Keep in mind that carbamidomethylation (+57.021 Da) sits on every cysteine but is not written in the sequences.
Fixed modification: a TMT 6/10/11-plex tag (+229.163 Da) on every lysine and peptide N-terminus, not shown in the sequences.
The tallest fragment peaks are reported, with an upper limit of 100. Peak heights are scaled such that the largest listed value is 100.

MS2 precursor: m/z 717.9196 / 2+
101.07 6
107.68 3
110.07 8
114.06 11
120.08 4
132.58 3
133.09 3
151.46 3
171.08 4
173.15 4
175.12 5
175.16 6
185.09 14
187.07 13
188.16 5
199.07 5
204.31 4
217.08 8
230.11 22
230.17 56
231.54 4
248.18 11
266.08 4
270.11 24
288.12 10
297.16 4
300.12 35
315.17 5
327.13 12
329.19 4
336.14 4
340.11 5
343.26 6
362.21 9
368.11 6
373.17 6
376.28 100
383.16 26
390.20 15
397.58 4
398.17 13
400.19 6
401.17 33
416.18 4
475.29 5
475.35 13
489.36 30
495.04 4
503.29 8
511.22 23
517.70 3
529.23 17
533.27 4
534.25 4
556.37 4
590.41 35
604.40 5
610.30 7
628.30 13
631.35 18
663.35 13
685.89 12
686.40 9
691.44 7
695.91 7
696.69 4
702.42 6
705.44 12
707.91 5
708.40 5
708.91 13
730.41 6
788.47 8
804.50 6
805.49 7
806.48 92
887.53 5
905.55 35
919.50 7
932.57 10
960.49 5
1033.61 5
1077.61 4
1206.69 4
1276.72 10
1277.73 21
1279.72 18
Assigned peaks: 101.07 imm Q; 230.17 intact tag; 362.21 a1; 376.28 y1; 390.20 b1; 475.29 a2; 475.35 y2; 503.29 b2; 604.40 y3; 631.35 b3; 702.42 a4; 705.44 y4; 708.91 parent-H2O 2+; 730.41 b4; 804.50 y5; 932.57 y6; 960.49 b6
Candidates, best first:
1) CIQVTEVK | secure, 99%
Mods: only the fixed ones | Formula: C57[13C]8H113N13[15N]2O18S | Calculated mass: 1433.8318 Da | Mass error: -5.0 ppm | Cleavages seen: 7 of 7 | From protein: BAI1-associated protein 3 (Baiap3, Q80TT2) | Location: 221-228 | Measured neutral mass: 1433.825 Da | Order taken from the database: none

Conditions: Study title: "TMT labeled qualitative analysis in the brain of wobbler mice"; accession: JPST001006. The sample material stems from Mus musculus. The sample: material: brain; tmt mix: wobbler and wild type; fraction: 12. Proteolysis was carried out with trypsin. The instrument was Q Exactive.